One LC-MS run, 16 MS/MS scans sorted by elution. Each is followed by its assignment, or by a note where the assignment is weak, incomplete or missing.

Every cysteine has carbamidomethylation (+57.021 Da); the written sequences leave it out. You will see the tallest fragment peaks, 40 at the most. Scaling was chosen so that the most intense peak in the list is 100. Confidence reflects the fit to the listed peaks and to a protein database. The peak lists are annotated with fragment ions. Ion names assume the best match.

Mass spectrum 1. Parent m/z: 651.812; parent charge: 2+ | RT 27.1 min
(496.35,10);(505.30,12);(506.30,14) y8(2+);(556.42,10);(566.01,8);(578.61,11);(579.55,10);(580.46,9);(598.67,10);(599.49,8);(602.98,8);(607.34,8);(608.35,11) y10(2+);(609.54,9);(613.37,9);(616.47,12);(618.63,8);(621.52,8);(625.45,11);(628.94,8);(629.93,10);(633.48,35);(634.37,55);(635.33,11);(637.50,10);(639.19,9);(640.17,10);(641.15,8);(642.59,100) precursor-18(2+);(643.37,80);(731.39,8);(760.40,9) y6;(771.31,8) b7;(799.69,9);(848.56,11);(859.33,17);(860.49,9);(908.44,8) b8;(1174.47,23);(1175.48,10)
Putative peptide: SGFNHVEHTFK
How sure: firm
PTMs: none
Calculated monoisotopic mass: 1301.6153 Da

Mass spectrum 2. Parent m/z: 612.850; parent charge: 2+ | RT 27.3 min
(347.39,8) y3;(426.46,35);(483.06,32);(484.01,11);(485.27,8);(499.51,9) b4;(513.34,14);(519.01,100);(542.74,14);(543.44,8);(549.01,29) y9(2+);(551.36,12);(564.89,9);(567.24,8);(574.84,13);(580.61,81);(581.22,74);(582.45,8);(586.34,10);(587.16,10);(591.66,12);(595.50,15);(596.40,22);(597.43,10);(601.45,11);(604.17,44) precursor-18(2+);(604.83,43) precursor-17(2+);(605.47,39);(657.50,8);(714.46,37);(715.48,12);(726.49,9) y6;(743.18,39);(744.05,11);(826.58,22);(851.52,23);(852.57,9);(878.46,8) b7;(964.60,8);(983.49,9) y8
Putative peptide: KIQEHLESLK
How sure: good
PTMs: none
Calculated monoisotopic mass: 1223.6874 Da
Organism: Magallana gigas

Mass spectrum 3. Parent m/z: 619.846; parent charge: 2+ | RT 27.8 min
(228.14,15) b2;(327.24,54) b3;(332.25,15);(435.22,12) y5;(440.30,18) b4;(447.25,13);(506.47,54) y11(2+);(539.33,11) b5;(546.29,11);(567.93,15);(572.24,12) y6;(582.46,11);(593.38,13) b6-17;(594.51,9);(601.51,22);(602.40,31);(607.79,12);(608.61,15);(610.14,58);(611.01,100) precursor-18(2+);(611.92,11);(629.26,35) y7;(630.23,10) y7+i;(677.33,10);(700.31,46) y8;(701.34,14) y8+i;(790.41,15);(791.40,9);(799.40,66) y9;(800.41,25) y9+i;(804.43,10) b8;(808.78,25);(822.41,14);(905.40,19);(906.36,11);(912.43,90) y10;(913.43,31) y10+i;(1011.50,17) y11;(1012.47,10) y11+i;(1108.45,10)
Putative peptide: NLVIVAGHSGSGK
How sure: firm
PTMs: none
Calculated monoisotopic mass: 1237.6779 Da

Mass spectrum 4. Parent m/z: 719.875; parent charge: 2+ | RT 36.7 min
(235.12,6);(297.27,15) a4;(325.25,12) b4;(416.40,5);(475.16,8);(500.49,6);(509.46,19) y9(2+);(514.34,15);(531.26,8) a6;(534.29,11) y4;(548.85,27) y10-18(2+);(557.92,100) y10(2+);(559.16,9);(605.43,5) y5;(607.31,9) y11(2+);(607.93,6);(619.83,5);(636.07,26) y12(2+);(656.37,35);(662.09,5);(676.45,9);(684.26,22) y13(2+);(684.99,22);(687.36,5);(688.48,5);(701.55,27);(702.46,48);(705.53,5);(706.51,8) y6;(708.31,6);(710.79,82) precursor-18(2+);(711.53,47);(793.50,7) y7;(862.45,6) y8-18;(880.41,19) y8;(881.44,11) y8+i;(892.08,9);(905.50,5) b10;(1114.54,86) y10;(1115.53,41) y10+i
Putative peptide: APGVPHSSTAPYVR
How sure: firm
PTMs: none
Calculated monoisotopic mass: 1437.7365 Da

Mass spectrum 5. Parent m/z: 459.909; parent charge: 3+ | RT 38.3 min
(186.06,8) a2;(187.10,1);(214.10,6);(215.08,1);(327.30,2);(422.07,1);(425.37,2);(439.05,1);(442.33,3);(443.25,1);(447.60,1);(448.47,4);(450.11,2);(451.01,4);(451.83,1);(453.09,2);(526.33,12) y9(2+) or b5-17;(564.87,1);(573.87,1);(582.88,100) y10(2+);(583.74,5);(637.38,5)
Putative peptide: NVLESYNTKPGR
How sure: good
PTMs: none
Calculated monoisotopic mass: 1376.7048 Da

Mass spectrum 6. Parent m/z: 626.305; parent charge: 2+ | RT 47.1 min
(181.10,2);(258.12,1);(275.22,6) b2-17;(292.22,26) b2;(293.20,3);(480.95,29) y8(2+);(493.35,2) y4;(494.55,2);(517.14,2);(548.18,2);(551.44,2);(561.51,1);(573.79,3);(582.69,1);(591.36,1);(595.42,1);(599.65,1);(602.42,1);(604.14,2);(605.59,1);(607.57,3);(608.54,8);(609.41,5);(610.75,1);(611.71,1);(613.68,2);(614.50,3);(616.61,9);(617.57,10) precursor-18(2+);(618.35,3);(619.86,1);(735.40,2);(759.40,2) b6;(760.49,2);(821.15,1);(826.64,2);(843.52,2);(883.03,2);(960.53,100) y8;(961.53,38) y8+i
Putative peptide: YQPQLETMNK
How sure: good
PTMs: none
Calculated monoisotopic mass: 1250.5965 Da

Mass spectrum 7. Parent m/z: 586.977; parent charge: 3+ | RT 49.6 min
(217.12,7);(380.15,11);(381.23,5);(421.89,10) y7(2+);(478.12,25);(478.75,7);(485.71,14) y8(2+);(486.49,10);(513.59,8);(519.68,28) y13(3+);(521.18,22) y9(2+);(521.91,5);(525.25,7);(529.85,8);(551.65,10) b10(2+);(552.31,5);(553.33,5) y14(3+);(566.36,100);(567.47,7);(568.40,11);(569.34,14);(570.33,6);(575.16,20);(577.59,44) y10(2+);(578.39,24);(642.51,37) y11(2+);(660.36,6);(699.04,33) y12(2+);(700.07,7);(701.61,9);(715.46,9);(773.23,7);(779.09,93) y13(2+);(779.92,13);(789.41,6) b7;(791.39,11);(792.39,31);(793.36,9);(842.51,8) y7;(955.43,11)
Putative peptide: TTCLELAKPSNQQLR
How sure: firm
PTMs: only the fixed ones
Calculated monoisotopic mass: 1757.9094 Da

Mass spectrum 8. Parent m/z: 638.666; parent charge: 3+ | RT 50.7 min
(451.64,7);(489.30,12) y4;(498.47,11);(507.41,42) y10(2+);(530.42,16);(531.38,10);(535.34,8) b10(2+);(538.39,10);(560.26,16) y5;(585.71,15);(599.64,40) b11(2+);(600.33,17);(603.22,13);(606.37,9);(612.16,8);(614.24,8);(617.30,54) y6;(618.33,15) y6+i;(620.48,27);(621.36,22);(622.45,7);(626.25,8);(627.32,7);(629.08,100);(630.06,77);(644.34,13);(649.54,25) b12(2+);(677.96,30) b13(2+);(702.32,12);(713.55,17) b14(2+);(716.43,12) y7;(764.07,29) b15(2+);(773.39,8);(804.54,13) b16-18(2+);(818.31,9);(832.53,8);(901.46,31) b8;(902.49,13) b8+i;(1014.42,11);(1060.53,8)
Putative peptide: VVNRGDPYPAEVGATVNR
How sure: good
PTMs: none
Calculated monoisotopic mass: 1912.9755 Da

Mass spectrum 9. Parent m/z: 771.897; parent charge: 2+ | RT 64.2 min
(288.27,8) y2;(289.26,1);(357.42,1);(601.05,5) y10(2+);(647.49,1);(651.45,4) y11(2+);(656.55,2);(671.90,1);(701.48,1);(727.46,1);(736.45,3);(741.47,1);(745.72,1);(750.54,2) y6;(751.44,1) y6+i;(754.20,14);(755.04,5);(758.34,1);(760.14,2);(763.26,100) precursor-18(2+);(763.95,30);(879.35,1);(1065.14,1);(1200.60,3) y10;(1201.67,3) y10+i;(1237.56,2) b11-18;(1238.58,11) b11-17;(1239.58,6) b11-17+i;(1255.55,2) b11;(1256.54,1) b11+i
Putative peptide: QLTPSHEYIADLR
How sure: good
PTMs: none
Calculated monoisotopic mass: 1541.7838 Da
Organism: Magallana gigas

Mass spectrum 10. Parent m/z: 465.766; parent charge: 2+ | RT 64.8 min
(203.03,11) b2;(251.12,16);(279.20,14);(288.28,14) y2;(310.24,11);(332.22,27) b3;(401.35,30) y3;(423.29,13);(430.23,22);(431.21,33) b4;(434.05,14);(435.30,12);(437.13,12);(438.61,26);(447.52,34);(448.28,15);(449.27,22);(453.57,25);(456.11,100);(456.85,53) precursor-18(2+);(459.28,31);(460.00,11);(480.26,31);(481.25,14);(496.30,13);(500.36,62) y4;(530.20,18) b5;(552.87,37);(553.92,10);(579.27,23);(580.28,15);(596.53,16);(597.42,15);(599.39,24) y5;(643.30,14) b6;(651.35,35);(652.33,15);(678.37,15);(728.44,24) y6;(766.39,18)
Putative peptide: SDEVVLLR
How sure: firm
PTMs: none
Calculated monoisotopic mass: 929.5182 Da

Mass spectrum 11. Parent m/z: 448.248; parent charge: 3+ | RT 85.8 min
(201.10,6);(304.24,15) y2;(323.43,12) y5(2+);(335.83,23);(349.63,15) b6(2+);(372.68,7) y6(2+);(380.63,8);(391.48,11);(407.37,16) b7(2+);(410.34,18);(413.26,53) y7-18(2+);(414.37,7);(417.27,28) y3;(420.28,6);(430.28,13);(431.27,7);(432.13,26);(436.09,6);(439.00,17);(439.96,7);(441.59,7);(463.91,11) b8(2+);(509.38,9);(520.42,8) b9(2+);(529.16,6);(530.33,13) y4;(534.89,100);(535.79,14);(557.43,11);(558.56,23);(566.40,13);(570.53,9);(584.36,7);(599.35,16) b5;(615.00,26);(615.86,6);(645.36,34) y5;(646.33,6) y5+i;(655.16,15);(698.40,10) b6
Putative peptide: VDREVVDLLER
How sure: firm
PTMs: none
Calculated monoisotopic mass: 1341.7252 Da
Organism: Magallana gigas

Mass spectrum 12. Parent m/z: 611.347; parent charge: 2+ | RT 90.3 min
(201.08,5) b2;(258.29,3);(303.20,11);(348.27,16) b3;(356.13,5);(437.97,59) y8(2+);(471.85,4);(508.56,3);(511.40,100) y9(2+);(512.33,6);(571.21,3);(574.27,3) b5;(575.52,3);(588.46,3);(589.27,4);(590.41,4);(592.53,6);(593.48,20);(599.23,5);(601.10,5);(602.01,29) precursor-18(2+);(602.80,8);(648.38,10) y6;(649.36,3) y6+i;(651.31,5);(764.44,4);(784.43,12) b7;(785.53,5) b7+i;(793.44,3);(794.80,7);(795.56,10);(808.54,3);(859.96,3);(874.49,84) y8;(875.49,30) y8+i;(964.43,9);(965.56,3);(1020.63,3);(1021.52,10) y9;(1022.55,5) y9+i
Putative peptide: SLFPEPLPPPK
How sure: good
PTMs: none
Calculated monoisotopic mass: 1220.6805 Da

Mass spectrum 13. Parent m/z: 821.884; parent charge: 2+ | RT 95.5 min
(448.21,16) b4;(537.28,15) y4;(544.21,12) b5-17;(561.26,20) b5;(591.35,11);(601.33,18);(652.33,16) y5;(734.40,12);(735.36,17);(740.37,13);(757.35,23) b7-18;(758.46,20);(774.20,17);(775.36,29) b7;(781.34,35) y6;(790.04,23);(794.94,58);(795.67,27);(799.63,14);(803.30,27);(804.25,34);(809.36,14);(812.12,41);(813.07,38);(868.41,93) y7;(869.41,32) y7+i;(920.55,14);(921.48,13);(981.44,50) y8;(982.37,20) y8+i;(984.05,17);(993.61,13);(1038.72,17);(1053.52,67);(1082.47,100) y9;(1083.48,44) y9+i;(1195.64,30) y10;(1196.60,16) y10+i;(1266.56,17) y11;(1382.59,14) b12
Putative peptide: M(+15.99)NDALTLSEDYINK
How sure: firm
PTMs: oxidation on M1
Calculated monoisotopic mass: 1641.7556 Da

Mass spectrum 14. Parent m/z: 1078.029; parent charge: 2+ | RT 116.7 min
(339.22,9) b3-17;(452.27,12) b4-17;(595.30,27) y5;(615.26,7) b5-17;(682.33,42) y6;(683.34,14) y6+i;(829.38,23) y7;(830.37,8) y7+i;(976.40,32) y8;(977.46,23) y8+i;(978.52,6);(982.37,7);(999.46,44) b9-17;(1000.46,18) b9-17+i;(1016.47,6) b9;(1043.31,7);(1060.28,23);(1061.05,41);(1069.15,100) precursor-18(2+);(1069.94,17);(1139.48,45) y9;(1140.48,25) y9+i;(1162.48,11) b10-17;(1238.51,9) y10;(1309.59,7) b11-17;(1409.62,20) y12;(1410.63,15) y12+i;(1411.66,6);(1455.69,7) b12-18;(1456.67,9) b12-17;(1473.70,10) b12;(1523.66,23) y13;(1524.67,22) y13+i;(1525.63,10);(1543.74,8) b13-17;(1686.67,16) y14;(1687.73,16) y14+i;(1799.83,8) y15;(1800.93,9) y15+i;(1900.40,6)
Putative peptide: QQVLYNGNVYFFSPYSTK
How sure: firm
PTMs: none
Calculated monoisotopic mass: 2154.0422 Da

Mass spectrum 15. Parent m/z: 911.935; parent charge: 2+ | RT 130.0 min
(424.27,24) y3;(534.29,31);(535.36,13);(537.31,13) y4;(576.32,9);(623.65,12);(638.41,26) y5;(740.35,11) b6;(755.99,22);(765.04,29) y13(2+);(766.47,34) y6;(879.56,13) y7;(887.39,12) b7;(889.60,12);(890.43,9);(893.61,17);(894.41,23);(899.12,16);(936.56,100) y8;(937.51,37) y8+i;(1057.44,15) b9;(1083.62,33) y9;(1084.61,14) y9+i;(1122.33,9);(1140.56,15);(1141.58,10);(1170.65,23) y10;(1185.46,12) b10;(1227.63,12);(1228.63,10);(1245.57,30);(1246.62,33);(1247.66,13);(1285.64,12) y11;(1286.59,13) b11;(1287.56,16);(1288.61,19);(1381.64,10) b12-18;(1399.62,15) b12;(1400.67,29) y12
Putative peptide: FFQDDSFGLQTLYNK
How sure: firm
PTMs: none
Calculated monoisotopic mass: 1821.8574 Da

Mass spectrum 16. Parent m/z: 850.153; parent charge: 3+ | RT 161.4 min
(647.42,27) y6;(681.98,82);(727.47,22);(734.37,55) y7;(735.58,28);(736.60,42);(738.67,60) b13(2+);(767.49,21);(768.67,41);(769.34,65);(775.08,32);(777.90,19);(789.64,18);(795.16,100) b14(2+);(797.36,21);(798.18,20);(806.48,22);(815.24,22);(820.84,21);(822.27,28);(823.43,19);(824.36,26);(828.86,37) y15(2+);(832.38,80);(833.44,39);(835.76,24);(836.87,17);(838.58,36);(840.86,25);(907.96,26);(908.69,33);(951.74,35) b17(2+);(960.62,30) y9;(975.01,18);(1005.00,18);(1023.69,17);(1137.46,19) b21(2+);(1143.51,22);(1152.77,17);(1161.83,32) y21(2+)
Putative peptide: LIPQLPVMENLLNILISNSGLEK
How sure: tentative

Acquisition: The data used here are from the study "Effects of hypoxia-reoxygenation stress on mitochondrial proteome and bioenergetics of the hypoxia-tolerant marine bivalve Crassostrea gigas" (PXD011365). Taxonomy: Magallana gigas. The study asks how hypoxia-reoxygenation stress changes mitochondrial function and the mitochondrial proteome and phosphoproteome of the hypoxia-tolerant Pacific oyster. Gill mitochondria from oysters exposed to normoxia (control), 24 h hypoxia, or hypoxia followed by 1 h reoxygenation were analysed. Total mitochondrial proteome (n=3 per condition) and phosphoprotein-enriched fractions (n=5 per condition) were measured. The sample: material: gill mitochondria; extract: phosphoprotein-enriched mitochondrial proteins. The digest was prepared with trypsin. The fragments were produced by CID. Fragment m/z values are accurate only to about 0.5.